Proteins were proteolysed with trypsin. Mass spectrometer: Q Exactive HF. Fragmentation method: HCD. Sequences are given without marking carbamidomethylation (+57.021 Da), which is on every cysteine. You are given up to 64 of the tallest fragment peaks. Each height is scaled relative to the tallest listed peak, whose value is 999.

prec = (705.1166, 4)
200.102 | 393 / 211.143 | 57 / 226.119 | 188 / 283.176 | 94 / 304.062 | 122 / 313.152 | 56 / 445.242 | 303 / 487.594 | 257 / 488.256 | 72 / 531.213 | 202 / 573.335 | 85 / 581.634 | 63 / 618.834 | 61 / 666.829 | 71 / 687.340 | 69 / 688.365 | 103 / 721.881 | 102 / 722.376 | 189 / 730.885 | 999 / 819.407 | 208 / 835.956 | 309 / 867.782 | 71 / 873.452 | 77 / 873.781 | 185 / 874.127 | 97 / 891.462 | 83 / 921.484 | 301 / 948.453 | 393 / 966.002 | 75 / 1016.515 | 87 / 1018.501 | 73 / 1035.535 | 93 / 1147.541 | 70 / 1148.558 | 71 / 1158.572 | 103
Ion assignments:
200.10,b2
211.14,int PL
226.12,int QP
283.18,int PGK
313.15,int PQS
445.24,y4
487.59,y13+++
573.34,y5
688.37,int PGKEYL
721.88,y13-H2O++
722.38,y13-NH3++
730.89,y13++
835.96,y15++
873.45,y23+++
873.78,y23+++ M+1
891.46,y16-H2O++
921.48,y8
966.00,y17++
1018.50,b9
1035.54,y9
1147.54,b10
Putative peptide: AQPGKEYLMEPLPQSINPNHKPSNK
Match confidence: very likely
PTMs: none
Molecular formula: C124H197N35O38S
Precursor mass error: +3.3 ppm
Share of listed intensity explained: 71%